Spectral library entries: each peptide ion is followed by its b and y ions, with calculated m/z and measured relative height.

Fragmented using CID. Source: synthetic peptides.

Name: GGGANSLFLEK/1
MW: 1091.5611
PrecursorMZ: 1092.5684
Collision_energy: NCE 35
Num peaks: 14
357.152 9 b5+
389.239 14 y3+
444.184 11 b6+
536.308 100 y4+
557.268 19 b7+
649.392 33 y5+
704.336 23 b8+
736.424 45 y6+
817.420 33 b9+
850.467 29 y7+
921.504 14 y8+
946.463 49 b10+
978.525 33 y9+
1035.547 5 y10+

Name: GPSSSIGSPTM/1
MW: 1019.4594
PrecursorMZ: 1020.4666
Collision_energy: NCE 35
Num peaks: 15
329.146 3 b4+
348.159 53 y3+
416.178 3 b5+
435.191 27 y4+
492.212 17 y5+
529.262 47 b6+
586.283 17 b7+
605.296 63 y6+
673.315 100 b8+
692.328 47 y7+
770.368 13 b9+
779.360 30 y8+
866.392 10 y9+
871.416 50 b10+
963.445 3 y10+

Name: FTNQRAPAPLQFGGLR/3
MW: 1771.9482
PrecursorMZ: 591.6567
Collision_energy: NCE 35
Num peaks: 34
249.123 6 b2+
275.161 1 y5++
324.167 1 b5++
339.190 9 y6++
345.224 6 y3+
359.685 4 b6++
402.246 25 y4+
408.212 5 b7++
444.259 100 y8++
491.225 3 b4+
492.257 15 b9++
528.303 12 y10++
548.799 23 b10++
549.314 70 y5+
563.822 23 y11++
612.828 38 b11++
641.873 13 y12++
647.326 3 b5+
677.373 52 y6+
686.362 27 b12++
705.902 13 y13++
714.873 2 b13++
718.363 13 b6+
743.383 2 b14++
762.923 80 y14++
790.457 10 y7+
799.926 2 b15++
813.447 18 y15++
815.416 2 b7+
886.453 54 b8+
887.510 62 y8+
958.547 2 y9+
1055.600 4 y10+
1096.590 3 b10+

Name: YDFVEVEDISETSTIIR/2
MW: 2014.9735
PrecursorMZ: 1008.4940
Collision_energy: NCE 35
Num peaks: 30
401.287 3 y3+
426.166 10 b3+
502.335 9 y4+
510.290 4 y9++
525.234 3 b4+
589.367 15 y5+
654.277 20 b5+
690.414 42 y6+
746.380 1 y13++
753.345 21 b6+
795.915 6 y14++
819.457 76 y7+
869.449 5 y15++
882.388 19 b7+
906.489 100 y8+
997.415 16 b8+
1019.573 25 y9+
1110.499 39 b9+
1134.600 41 y10+
1197.531 38 b10+
1263.643 59 y11+
1326.574 22 b11+
1362.711 42 y12+
1427.621 6 b12+
1491.754 22 y13+
1514.653 2 b13+
1590.822 3 y14+
1615.701 3 b14+
1728.785 5 b15+
1841.869 8 b16+